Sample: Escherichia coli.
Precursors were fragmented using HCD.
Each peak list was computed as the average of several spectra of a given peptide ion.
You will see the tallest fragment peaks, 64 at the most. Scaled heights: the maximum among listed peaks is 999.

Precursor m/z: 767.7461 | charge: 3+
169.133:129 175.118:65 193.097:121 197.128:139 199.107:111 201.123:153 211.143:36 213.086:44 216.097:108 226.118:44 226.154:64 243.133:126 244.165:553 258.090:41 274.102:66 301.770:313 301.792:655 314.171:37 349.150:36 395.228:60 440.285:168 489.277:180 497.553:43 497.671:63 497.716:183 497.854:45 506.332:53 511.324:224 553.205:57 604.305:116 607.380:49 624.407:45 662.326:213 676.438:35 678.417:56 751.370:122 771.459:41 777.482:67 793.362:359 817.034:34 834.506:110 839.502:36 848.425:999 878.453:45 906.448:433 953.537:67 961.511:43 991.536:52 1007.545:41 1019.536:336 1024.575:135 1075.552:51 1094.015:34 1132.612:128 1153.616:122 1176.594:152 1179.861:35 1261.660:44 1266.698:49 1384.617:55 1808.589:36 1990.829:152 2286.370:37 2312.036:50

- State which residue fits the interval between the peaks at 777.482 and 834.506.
  The step is 57.024; glycine (G) has residue mass 57.021 and matches it.

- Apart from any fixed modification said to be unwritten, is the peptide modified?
  No, nothing to report.

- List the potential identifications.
  TPPVIVAVGYQTNLPFDLNSR - high, 99%

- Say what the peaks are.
  175.118: y1 | 199.107: b2 | 349.150: internal GYQ | 395.228: b4 | 489.277: y4 | 506.332: internal PPVIV | 604.305: y5 | 607.380: b6 | 678.417: b7 | 751.370: y6 | 777.482: b8 | 834.506: b9 | 848.425: y7 | 961.511: y8 | 1075.552: y9 | 1176.594: y10

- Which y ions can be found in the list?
  y1, y4, y5, y6, y7, y8, y9 and y10.